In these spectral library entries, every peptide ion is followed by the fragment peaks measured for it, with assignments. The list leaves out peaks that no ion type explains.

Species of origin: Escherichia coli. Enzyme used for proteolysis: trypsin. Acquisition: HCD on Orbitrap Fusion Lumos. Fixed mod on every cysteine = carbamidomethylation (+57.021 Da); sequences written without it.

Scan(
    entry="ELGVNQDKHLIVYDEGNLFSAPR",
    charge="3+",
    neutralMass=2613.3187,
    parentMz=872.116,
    msms={
    215.140: (31, "a2"),
    225.124: (10, "b2-H2O"),
    243.135: (10, "b2"),
    272.172: (17, "y2"),
    300.156: (13, "b3"),
    343.210: (14, "y3"),
    381.214: (7, "b4-H2O"),
    430.242: (28, "y4"),
    502.253: (17, "b9-H2O²⁺"),
    511.259: (14, "b9²⁺"),
    558.795: (17, "b10-H2O²⁺"),
    567.801: (42, "b10²⁺"),
    577.311: (39, "y5"),
    615.338: (15, "b11-H2O²⁺"),
    624.343: (51, "b11²⁺"),
    664.872: (9, "b12-H2O²⁺"),
    673.877: (52, "b12²⁺"),
    690.396: (15, "y6"),
    755.410: (18, "b13²⁺"),
    791.409: (6, "y21³⁺"),
    804.438: (13, "y7"),
    812.923: (22, "b14²⁺"),
    861.461: (46, "y8"),
    866.114: (59, "prec-H2O³⁺"),
    877.444: (13, "b15²⁺"),
    905.956: (6, "b16²⁺"),
    906.457: (8, "b16²⁺ iso1"),
    962.976: (7, "b17²⁺"),
    963.479: (10, "b17²⁺ iso1"),
    972.493: (8, "y9-H2O"),
    987.509: (7, "y17²⁺"),
    990.504: (41, "y9"),
    1003.500: (15, "b9-H2O"),
    1019.520: (18, "b18²⁺"),
    1093.054: (11, "b19²⁺"),
    1105.531: (74, "y10"),
    1108.563: (23, "y19²⁺"),
    1134.593: (9, "b10"),
    1136.571: (9, "b20²⁺"),
    1163.584: (6, "b21-NH3²⁺"),
    1172.086: (7, "b21²⁺"),
    1172.590: (20, "b21²⁺ iso1"),
    1186.609: (19, "y21²⁺"),
    1247.679: (7, "b11"),
    1268.595: (100, "y11"),
    1346.747: (6, "b12"),
    1367.665: (79, "y12"),
    1480.749: (31, "y13")
}
)
Conf.: 0.99

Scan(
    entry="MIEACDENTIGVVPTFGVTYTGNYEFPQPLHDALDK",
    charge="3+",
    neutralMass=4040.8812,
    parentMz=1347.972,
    msms={
    217.138: (14, "a2"),
    245.133: (11, "b2"),
    374.176: (10, "b3"),
    445.214: (7, "b4"),
    446.263: (5, "y4"),
    502.268: (6, "internal PTFGV"),
    561.290: (4, "y5"),
    605.245: (5, "b5"),
    698.350: (6, "y6"),
    720.273: (5, "b6"),
    849.315: (8, "b7"),
    872.425: (5, "y15²⁺"),
    908.487: (16, "y8"),
    922.949: (7, "y16²⁺"),
    963.358: (6, "b8"),
    1004.479: (6, "y17²⁺"),
    1046.395: (8, "b9-H2O"),
    1055.004: (12, "y18²⁺"),
    1064.406: (14, "b9"),
    1133.049: (8, "y20²⁺"),
    1133.599: (22, "y10"),
    1159.481: (12, "b10-H2O"),
    1177.490: (21, "b10"),
    1206.584: (7, "y21²⁺"),
    1234.512: (5, "b11"),
    1257.108: (3, "y22²⁺"),
    1280.669: (11, "y11"),
    1296.628: (4, "y23-H2O²⁺"),
    1297.129: (11, "y23-NH3²⁺"),
    1305.634: (100, "y23²⁺"),
    1315.572: (5, "b12-H2O"),
    1316.566: (6, "b12-NH3"),
    1333.582: (17, "b12"),
    1341.970: (5, "prec-H2O³⁺"),
    1342.304: (19, "prec-NH3³⁺"),
    1355.167: (43, "y24²⁺"),
    1404.702: (7, "y25²⁺"),
    1405.205: (14, "y25²⁺ iso1"),
    1409.712: (5, "y12"),
    1414.640: (5, "b13-H2O"),
    1415.633: (8, "b13-NH3"),
    1432.650: (27, "b13"),
    1433.214: (57, "y26²⁺"),
    1489.757: (16, "y27²⁺"),
    1490.258: (35, "y27²⁺ iso1"),
    1540.278: (6, "y28²⁺"),
    1540.783: (16, "y28²⁺ iso1"),
    1597.303: (5, "y29²⁺"),
    1597.804: (15, "y29²⁺ iso1"),
    1719.338: (4, "y31²⁺"),
    1719.837: (9, "y31²⁺ iso1"),
    1743.837: (6, "y15"),
    1844.890: (5, "y16")
}
)
Conf.: 0.99